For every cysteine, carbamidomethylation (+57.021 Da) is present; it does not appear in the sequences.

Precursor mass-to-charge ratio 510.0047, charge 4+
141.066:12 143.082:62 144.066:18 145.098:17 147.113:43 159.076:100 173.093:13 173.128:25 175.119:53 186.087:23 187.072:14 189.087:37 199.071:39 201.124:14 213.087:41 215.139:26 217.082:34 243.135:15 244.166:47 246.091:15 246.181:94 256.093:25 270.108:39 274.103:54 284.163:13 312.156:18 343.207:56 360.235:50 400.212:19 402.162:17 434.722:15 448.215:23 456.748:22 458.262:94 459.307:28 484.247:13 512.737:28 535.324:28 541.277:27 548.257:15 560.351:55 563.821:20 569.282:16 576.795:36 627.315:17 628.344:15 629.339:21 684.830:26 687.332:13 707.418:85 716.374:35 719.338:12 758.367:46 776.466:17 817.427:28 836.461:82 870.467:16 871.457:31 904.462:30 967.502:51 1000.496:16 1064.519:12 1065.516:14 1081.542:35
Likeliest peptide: AAASDVKDAAHEIANDPDVK
Match probability: 0.99
Close rivals: none
Modified residues: none | Mass error: +4.2 ppm | Matched intensity: 22% | Cleavages seen: 10 of 19 | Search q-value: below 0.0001 | Protein: Conserved cell surface protein (CCNA_00282, A0A0H3C471) | Protein positions: 36-55 | Protein's organism: Caulobacter vibrioides | Precursor neutral mass: 2035.990 Da | Stretches of unproven order: A3-D5, V6-D8, I13-A14, N15-D16, P17-D18
Ion assignments: y4 (458.262), y2 (246.181), b2 (143.082), b8 (758.367), y1 (147.113), y8 (871.457), y15+++ (541.277), int PDV (312.156), y10++ (569.282), y9 (1000.496), y6 (687.332)
Probable second peptide in the scan: SADTANMEFTVGKR, charge 3, m/z 509.58; its peaks: b2 (159.076), y1 (175.119), b3 (274.103), y3 (360.235), y4 (459.307), y5 (560.351), y6 (707.418), y7 (836.461), y8 (967.502), y9 (1081.542)

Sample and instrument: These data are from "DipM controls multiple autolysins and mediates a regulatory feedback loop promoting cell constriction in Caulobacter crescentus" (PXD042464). The specimen is from Caulobacter vibrioides. Recorded for this sample: strain: NA1000 derivative; material: cells; extract: anti-FLAG co-immunoprecipitation after formaldehyde crosslinking. The sample was digested using trypsin. Instrument and fragmentation method: Q Exactive Plus, HCD.